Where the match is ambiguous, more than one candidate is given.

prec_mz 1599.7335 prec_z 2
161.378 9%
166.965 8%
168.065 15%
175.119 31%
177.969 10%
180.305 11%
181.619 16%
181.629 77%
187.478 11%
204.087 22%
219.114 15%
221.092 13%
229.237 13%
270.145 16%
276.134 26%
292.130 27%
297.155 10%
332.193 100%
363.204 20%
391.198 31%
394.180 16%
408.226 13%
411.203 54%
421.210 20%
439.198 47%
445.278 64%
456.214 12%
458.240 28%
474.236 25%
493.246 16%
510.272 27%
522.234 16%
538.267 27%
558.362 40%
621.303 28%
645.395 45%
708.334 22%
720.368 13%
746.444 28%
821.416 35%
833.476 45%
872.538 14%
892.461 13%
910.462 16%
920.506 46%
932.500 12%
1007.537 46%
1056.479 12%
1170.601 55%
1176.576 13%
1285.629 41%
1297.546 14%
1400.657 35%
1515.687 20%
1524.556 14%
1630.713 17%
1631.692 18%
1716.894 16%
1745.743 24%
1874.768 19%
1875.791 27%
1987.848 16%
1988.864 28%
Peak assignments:
y3 332.193
y4 445.278
y5 558.362
y6 645.395
y7 746.444
y8 833.476
y9 920.506
y10 1007.537
y11 1170.601
y12 1285.629
y13 1400.657
y14 1515.687
y15 1630.713
y16 1745.743
y17 1874.768
y18 1987.848
b2 219.114
b3 276.134
b4 439.198
b5 538.267
b9 910.462
b6-H2O 621.303
b7-H2O 708.334
b8-H2O 821.416
b9-H2O 892.461
a4 411.203
a5 510.272
internal GY 221.092
internal AGY 292.130
internal AGYV 391.198
internal GYVT 421.210
y18 13C 1988.864
Likeliest peptide: FAGYVTSIAATELEDDDDDYSSSTSLLGQK [near certain, 99%]
Modified residues: none | Monoisotopic mass: 3197.4412 Da | Share of listed intensity explained: 66% | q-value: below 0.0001 | From protein: Splicing factor 3B subunit 1 (Sf3b1, A0A8C2MEL6) | Species: Cricetulus griseus | Neutral mass: 3197.452 Da | Order not fixed by the main ion series: F1-A2, T6-A9, A10-E12, G28-K30

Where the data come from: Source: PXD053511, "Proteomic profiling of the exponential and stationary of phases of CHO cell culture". Species: Cricetulus griseus. Conditions of this sample: strain: CHO-K1GS (non-antibody producing); material: cell pellet; medium: CD FortiCHO with 4 mM L-glutamine; treatment: cycloheximide before harvest; dose: 100 µg/ml for 5 min; time: 96 h (exponential phase). The sample was digested using trypsin. Instrument: Orbitrap Eclipse; fragmentation: HCD.